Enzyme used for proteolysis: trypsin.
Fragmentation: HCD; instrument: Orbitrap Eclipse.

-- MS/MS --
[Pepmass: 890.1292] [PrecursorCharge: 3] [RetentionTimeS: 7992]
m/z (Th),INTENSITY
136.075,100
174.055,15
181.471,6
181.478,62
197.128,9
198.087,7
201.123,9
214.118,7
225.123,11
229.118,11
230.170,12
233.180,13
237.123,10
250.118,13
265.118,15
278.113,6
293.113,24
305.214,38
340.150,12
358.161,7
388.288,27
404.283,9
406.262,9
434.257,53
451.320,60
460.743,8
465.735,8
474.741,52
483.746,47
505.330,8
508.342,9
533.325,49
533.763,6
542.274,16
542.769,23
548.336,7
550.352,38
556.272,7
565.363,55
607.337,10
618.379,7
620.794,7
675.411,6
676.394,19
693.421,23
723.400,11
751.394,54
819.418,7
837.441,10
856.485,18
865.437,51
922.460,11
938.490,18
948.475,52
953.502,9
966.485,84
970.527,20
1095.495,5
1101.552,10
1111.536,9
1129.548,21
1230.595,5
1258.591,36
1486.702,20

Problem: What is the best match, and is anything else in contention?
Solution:
1. (tmtpro)-EVW(diox)NTYELDLVNYQNK(tmtpro) (90%)

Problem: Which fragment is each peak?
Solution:
136.075: imm. Y
201.123: internal-LD-CO
214.118: internal-VN
229.118: internal-LD
237.123: internal-TY-CO
250.118: internal-NY-CO
265.118: internal-TY
278.113: internal-NY
293.113: internal-YE
305.214: tag ion
340.150: internal-ELD-H2O
358.161: internal-ELD
406.262: a1+
434.257: b1+
451.320: y1+
505.330: a2+
533.325: b2+
548.336: y2-NH3+
565.363: y2+
675.411: y3-H2O+
676.394: y3-NH3+
693.421: y3+
723.400: a3+
751.394: b3+
837.441: a4+
856.485: y4+
865.437: b4+
938.490: a5+
948.475: b5-H2O+
953.502: y5-NH3+
966.485: b5+
970.527: y5+
1101.552: a6+
1111.536: b6-H2O+
1129.548: b6+
1230.595: a7+
1258.591: b7+
1486.702: b9+

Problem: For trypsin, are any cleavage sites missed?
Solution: Zero missed sites.

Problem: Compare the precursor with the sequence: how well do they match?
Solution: m/z calculated: 890.1299. Resulting error: -0.7 ppm.

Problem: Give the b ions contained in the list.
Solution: b1, b2, b3, b4, b5, b6, b7 and b9.